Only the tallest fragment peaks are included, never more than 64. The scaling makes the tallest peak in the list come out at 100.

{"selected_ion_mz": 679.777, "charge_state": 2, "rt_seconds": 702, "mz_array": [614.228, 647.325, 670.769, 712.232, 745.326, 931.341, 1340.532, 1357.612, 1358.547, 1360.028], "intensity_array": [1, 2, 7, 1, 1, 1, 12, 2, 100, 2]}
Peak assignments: 647.325 -> y6, 931.341 -> y8, 712.232 -> b6, 670.769 -> parent-H2O²⁺, 1358.547 -> parent
Potential peptides: {"VQAEMDAAMQAR + a calcium ion in place of two protons (+37.947 Da) (site open)": "weak, 40%"}
Observed mass: 1357.539 Da

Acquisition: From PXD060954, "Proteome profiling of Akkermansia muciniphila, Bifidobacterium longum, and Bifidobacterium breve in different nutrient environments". The sample material stems from Akkermansia muciniphila ATCC BAA-835. The proteins were cleaved with trypsin. Recorded on timsTOF Pro.